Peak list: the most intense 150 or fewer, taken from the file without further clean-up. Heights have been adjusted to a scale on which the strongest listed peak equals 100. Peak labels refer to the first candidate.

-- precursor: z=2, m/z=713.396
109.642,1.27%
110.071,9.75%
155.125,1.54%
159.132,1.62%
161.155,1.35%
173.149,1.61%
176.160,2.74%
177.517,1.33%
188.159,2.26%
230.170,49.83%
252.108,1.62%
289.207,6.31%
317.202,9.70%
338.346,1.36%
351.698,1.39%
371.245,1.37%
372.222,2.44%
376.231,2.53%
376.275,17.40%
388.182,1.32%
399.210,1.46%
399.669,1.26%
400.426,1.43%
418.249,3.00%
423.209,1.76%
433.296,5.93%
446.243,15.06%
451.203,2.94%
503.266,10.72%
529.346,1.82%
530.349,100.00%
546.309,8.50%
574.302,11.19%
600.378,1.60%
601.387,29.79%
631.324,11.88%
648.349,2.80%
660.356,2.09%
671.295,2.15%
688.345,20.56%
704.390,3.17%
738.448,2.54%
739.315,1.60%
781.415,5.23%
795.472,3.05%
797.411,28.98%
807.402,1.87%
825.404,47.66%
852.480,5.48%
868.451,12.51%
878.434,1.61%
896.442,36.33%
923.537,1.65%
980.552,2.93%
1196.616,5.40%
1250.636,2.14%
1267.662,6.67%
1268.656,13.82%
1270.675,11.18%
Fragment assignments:
m/z 530.349: y3+
m/z 230.170: intact tag
m/z 825.404: b7+
m/z 896.442: b8+
m/z 601.387: y4+
m/z 797.411: a7+
m/z 688.345: b6+
m/z 376.275: y1+
m/z 446.243: b2+
m/z 868.451: a8+
m/z 631.324: b5+
m/z 574.302: b4+
m/z 503.266: b3+
m/z 110.071: imm. H
m/z 317.202: b1+
m/z 546.309: a4+
m/z 289.207: a1+
m/z 433.296: y2+
m/z 704.390: precursor-H2O++
m/z 795.472: y6+
m/z 418.249: a2+
m/z 980.552: y9+
m/z 738.448: y5+
m/z 252.108: int GGH
m/z 878.434: b8-H2O+
Proposed peptide: [TMT6plex]-SEGAGGHAPGK[TMT6plex]
Est. probability: 0.99
Modifications: a TMT 6/10/11-plex tag on the N-terminus and a TMT 6/10/11-plex tag on K11
Calculated mass: 1424.7778 Da
Matched intensity: 82%
Protein match: 5'-AMP-activated protein kinase subunit beta-2 (PRKAB2, O43741)
Protein positions: 21-31
Protein's organism: Homo sapiens
Precursor neutral mass: 1424.777 Da
Order not shown by the fragments: none

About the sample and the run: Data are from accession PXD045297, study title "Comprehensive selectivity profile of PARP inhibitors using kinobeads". Material from Homo sapiens was analysed. The sample: material: lysate mix of HEK293, K-562, HepG2 cells and placenta; method: kinobeads pull-down, TMT labelled. Protease for the digest: trypsin.